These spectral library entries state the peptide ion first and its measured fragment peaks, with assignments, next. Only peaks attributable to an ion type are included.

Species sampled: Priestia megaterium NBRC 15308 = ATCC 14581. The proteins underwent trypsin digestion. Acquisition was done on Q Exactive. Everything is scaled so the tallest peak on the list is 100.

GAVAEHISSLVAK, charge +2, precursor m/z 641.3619
-----
101.071=19 [a2]
102.055=13 [immonium E]
110.071=56 [immonium H]
129.066=27 [b2]
129.102=100 [y1-H2O]
130.086=75 [y1-NH3]
143.118=12 [AV-CO internal]
147.113=71 [y1]
171.112=14 [AV internal]
200.139=32 [a3]
201.087=11 [AE internal]
201.123=27 [y2-NH3]
218.150=59 [y2]
223.156=27 [HI-CO internal]
228.134=68 [b3]
249.098=19 [EH-H2O internal]
251.150=21 [HI internal]
267.108=14 [EH internal]
270.144=22 [ISS-H2O internal]
271.175=9 [a4]
288.153=14 [ISS internal]
299.171=8 [b4]
317.217=18 [y3]
320.135=7 [AEH-H2O internal]
338.145=22 [AEH internal]
380.194=6 [EHI internal]
387.223=8 [SSLV internal]
451.231=9 [AEHI internal]
527.798=5 [y10++]
537.275=13 [a6]
565.271=22 [b6]
604.365=46 [y6]
678.357=18 [b7]
717.447=21 [y7]
834.405=7 [b9-H2O]
852.415=5 [b9]
854.511=25 [y8]
947.492=9 [b10-H2O]
-----
Estimated confidence: 99%

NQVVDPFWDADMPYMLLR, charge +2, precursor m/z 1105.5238
-----
175.119=12 [y1]
215.114=3 [a2]
217.134=10 [PF-CO internal]
226.082=51 [b2-NH3]
243.108=89 [b2]
245.128=5 [PF internal]
261.121=7 [PY internal]
288.204=3 [y2]
324.166=5 [b3-H2O]
325.151=17 [b3-NH3]
342.177=67 [b3]
360.155=4 [DPF internal]
392.163=9 [MPY internal]
401.287=6 [y3]
424.219=2 [b4-NH3]
505.249=4 [PYML internal]
532.326=4 [y4]
546.236=6 [DPFW internal]
732.298=3 [PFWDAD internal]
792.444=28 [y6]
906.454=5 [y7-NH3]
923.484=100 [y7]
1038.504=4 [y8]
1109.547=32 [y9]
1224.579=17 [y10]
1410.653=13 [y11]
1654.776=60 [y13]
-----
Estimated confidence: 99%

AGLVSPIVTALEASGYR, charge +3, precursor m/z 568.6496
-----
129.065=13 [b2]
136.076=43 [immonium Y]
143.117=11 [GL-CO internal]
145.097=13 [TA-CO internal]
155.082=10 [TA-H2O internal]
157.097=8 [SP-CO internal]
158.093=28 [y1-NH3]
171.113=15 [GL internal]
173.092=12 [TA internal]
175.119=91 [y1]
183.077=10 [EA-H2O internal]
183.112=11 [VT-H2O internal]
183.149=42 [PI-CO internal]
185.091=7 [SP internal]
185.165=60 [LV-CO internal]
201.087=15 [EA internal]
201.123=7 [VT internal]
211.144=39 [PI internal]
213.160=26 [LV internal]
215.139=8 [LE-CO internal]
242.150=93 [b3]
243.133=30 [LE internal]
280.166=11 [SPI-H2O internal]
298.176=16 [SPI internal]
310.213=12 [PIV internal]
341.218=10 [b4]
395.203=54 [y3]
465.210=10 [y4-NH3]
482.235=67 [y4]
525.304=9 [b6]
536.245=9 [y5-NH3]
553.272=100 [y5]
638.385=11 [b7]
664.308=13 [y6-H2O]
682.314=91 [y6]
795.398=57 [y7]
866.433=22 [y8]
1066.553=23 [y10]
-----
Estimated confidence: 99%